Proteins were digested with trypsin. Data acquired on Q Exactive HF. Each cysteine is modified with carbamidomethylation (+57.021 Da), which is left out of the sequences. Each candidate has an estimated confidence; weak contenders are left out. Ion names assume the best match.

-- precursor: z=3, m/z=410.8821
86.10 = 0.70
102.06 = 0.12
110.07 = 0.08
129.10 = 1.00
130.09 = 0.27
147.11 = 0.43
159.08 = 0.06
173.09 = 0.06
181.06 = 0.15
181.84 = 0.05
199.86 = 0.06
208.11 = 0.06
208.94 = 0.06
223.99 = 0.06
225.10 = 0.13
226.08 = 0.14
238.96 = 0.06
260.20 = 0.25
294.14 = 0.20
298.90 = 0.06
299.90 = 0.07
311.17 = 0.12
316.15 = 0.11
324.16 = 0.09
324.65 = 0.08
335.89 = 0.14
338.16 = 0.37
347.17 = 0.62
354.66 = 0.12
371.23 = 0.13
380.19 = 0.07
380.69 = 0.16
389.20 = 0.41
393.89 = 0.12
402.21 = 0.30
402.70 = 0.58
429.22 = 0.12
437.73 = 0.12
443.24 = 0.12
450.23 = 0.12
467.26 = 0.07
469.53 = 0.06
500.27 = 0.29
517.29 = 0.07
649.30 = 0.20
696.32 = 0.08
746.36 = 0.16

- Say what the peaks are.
  Imm-L/I 86.10 | a1 102.06 | y1-H2O 129.10 | y1-NH3 130.09 | y1 147.11 | b2-H2O 226.08 | y2 260.20 | y3-H2O 371.23 | y7-NH3++ 429.22 | y7++ 437.73 | b4-H2O 467.26 | y4-NH3 500.27 | b6-H2O 696.32 | y6 746.36

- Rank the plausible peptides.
  - ENIKNDQELK, probability 99%

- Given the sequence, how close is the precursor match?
  Error -0.6 ppm vs. calculated m/z 410.8823.

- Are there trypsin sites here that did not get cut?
  Yes: after K4 (1 in all).

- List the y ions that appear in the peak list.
  y1, y2, y6 and y7.